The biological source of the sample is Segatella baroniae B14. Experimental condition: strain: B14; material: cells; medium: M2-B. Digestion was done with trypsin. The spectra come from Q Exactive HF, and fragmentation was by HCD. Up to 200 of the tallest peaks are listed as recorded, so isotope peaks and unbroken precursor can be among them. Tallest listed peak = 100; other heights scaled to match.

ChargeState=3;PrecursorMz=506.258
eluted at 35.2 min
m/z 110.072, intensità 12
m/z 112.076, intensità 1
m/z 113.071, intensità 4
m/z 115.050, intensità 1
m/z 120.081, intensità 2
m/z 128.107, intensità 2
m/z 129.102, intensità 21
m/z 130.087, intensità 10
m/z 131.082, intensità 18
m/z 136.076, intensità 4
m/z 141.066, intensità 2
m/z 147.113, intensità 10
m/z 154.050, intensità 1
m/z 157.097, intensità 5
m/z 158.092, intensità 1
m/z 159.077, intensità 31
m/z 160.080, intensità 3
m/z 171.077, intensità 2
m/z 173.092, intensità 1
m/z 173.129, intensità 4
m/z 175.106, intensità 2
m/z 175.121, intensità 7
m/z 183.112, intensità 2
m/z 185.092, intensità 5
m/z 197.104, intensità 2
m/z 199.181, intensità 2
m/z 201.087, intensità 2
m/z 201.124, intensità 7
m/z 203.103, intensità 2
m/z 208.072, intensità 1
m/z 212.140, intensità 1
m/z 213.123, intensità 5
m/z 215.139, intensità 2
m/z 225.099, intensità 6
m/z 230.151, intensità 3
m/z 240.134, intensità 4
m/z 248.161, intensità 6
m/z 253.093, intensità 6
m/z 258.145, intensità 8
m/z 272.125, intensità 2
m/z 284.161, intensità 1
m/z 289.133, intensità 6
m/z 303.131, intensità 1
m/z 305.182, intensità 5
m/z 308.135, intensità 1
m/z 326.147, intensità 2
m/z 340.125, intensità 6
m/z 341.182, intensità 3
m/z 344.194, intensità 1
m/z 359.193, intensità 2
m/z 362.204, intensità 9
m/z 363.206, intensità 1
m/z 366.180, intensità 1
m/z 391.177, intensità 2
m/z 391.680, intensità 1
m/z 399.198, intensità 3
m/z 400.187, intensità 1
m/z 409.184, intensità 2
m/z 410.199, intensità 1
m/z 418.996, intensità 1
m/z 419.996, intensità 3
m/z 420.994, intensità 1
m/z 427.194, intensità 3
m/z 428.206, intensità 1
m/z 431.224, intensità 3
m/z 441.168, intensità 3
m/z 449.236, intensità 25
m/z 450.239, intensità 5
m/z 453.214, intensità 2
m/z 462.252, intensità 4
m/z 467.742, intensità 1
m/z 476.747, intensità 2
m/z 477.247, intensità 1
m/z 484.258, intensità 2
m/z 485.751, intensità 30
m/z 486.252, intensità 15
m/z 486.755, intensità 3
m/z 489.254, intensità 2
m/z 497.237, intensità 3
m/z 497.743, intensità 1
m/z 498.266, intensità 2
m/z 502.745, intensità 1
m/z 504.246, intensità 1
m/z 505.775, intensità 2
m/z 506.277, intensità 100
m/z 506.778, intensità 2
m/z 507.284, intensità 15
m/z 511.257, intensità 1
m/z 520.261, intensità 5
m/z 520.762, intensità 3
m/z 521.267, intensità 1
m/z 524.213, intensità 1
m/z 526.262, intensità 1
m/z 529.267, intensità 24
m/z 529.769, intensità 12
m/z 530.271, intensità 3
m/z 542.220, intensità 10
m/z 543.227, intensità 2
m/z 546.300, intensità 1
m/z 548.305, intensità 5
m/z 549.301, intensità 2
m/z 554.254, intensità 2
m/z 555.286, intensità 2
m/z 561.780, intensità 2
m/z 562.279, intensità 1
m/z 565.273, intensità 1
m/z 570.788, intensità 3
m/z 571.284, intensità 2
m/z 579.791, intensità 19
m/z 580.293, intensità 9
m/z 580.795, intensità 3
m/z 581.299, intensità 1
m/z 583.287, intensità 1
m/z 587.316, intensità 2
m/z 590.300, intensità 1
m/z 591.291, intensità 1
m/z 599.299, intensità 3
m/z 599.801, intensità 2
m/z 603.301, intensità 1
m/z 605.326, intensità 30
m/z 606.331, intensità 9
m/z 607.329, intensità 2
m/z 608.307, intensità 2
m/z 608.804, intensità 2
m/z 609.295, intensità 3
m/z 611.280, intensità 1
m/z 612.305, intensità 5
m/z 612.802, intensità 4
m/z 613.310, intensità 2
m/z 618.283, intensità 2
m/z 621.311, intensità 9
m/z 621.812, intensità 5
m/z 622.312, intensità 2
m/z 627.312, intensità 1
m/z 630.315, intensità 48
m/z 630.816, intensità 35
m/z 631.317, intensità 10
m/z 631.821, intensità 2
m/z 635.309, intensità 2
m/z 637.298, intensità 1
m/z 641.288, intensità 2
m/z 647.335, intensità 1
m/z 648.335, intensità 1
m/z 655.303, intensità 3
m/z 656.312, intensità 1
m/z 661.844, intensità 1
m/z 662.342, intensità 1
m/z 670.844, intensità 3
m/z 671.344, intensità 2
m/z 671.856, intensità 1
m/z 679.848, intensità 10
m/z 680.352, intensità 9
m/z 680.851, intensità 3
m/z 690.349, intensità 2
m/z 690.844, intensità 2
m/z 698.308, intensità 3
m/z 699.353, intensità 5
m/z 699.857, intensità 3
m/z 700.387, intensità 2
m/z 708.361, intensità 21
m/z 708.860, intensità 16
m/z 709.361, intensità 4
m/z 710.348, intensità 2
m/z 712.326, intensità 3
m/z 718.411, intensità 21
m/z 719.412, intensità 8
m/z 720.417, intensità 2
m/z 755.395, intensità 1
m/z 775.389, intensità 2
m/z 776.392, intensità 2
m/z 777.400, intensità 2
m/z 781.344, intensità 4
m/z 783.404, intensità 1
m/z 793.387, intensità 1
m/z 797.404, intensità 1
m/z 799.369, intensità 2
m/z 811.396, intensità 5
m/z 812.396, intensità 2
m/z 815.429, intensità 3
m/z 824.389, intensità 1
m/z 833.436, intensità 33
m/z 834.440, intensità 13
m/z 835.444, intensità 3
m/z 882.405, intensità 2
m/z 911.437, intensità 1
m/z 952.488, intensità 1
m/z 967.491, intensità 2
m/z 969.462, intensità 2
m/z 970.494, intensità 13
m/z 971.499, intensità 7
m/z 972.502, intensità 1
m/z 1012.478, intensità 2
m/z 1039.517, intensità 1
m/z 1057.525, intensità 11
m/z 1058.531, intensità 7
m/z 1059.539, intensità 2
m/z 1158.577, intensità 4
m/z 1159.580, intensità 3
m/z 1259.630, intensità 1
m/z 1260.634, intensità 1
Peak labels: 147.113 y1 +K, 248.161 y2 +T, 305.182 y3 +G, 362.204 y4 +G, 449.236 y5 +S, 548.305 y6 +V, 605.326 y7 +G, 718.411 y8 +L, 833.436 y9 +D, 970.494 y10 +H, 485.751 y10^2+, 1057.525 y11 +S, 529.267 y11^2+, 1158.577 y12 +T, 579.791 y12^2+, 1259.630 y13 +T, 630.315 y13^2+, 679.848 y14^2+ +V, 708.361 y15^2+ +G, 159.077 b2 +TG, 258.145 b3 +V, 359.193 b4 +T, 400.187 b8^2+, 969.462 b10 +LG, 635.309 b14^2+, 129.102 y1-H2O, 130.087 y1-NH3, 344.194 y4-H2O, 173.092 y4-NH3^2+, 431.224 y5-H2O, 587.316 y7-H2O, 815.429 y9-H2O, 952.488 y10-H2O, 476.747 y10-H2O^2+, 1039.517 y11-H2O, 520.261 y11-H2O^2+, 570.788 y12-H2O^2+, 621.311 y13-H2O^2+, 670.844 y14-H2O^2+, 699.353 y15-H2O^2+, 141.066 b2-H2O, 240.134 b3-H2O, 341.182 b4-H2O, 781.344 b8-H2O, 391.177 b8-H2O^2+, 131.082 a2, 230.151 a3, 115.050 int. GG, 157.097 int. GV, 173.129 int. VT-CO, 175.106 int. TT-CO, 183.112 int. VT-H2O, 185.092 int. TT-H2O, 197.104 int. SH-CO, 201.124 int. VT, 203.103 int. TT, 225.099 int. SH, 253.093 int. HD, 303.131 int. SGGT, 308.135 int. TSH-H2O, 326.147 int. TSH, 340.125 int. SHD, 366.180 int. HDL, 427.194 int. TTSH, 110.072 imm(H), 160.080 b2 isotope, 363.206 y4 isotope, 391.680 b8-H2O^2+ isotope, 450.239 y5 isotope, 477.247 y10-H2O^2+ isotope, 486.252 y10^2+ isotope, 486.755 y10^2+ 2nd isotope, 520.762 y11-H2O^2+ isotope, 521.267 y11-H2O^2+ 2nd isotope, 529.769 y11^2+ isotope, 530.271 y11^2+ 2nd isotope, 580.293 y12^2+ isotope, 580.795 y12^2+ 2nd isotope, 581.299 y12^2+ 3rd isotope, 606.331 y7 isotope, 607.329 y7 2nd isotope, 621.812 y13-H2O^2+ isotope, 622.312 y13-H2O^2+ 2nd isotope, 630.816 y13^2+ isotope, 631.317 y13^2+ 2nd isotope, 631.821 y13^2+ 3rd isotope, 671.344 y14-H2O^2+ isotope, 680.352 y14^2+ isotope, 680.851 y14^2+ 2nd isotope, 699.857 y15-H2O^2+ isotope, 708.860 y15^2+ isotope, 709.361 y15^2+ 2nd isotope, 719.412 y8 isotope, 720.417 y8 2nd isotope, 834.440 y9 isotope, 835.444 y9 2nd isotope, 971.499 y10 isotope, 972.502 y10 2nd isotope, 1058.531 y11 isotope, 1059.539 y11 2nd isotope, 1159.580 y12 isotope, 1260.634 y13 isotope
Best match: TGVTTSHDLGVSGGTK [almost certain, 99%]
Mods: none | Intensity explained: 71% | Backbone bonds with an ion: 15 of 15 | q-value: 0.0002 | Organism: Segatella baroniae | Order not shown by the fragments: none